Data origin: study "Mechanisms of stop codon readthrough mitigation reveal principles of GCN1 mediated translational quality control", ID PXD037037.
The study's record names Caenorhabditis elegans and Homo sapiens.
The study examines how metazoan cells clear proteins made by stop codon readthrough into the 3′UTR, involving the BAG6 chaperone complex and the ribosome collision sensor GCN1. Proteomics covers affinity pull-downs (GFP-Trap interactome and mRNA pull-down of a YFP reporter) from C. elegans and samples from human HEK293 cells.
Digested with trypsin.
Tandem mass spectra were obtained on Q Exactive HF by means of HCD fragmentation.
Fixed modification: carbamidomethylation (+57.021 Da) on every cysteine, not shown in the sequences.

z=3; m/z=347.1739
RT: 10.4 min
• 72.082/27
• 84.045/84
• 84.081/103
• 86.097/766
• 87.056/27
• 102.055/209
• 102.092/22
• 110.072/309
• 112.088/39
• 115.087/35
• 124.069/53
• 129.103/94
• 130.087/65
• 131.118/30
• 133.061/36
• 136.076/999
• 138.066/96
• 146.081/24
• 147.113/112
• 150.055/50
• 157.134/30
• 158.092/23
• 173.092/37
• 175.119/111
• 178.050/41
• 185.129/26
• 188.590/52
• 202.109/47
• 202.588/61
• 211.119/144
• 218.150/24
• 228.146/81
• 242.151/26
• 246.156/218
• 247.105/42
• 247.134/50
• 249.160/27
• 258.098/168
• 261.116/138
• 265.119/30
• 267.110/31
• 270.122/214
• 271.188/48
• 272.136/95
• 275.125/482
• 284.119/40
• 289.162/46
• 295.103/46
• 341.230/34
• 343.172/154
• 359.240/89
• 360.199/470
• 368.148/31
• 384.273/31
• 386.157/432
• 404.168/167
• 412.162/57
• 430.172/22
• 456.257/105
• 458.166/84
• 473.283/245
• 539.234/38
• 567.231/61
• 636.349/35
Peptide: HHEYLARN
P(correct): 99%
Lower-ranked matches: none close
PTMs: none
Chemical formula: C45H66N16O13
From protein: Small ribosomal subunit protein uS5 (rps-2, P51403)
Precursor neutral mass: 1038.500 Da
Residues the ladder does not order: none
Annotation: immonium Y = 136.076, immonium L/I = 86.097, b2 = 275.125, y3 = 360.199, b3-H2O = 386.157, immonium H = 110.072, y4 = 473.283, immonium E = 102.055, b3 = 404.168, y3-NH3 = 343.172, y4-NH3 = 456.257, b2++ = 138.066, y2-NH3 = 272.136, immonium E-H2O = 84.045, AR internal = 228.146, b4 = 567.231, b3++ = 202.588, HEY-H2O internal = 412.162, y2 = 289.162, b4++ = 284.119, immonium R-NH3 = 112.088, a4 = 539.234, y1 = 133.061, y5 = 636.349, LAR internal = 341.230, HE internal = 267.110, LA-CO internal = 157.134, immonium N = 87.056, LA internal = 185.129, HEY internal = 430.172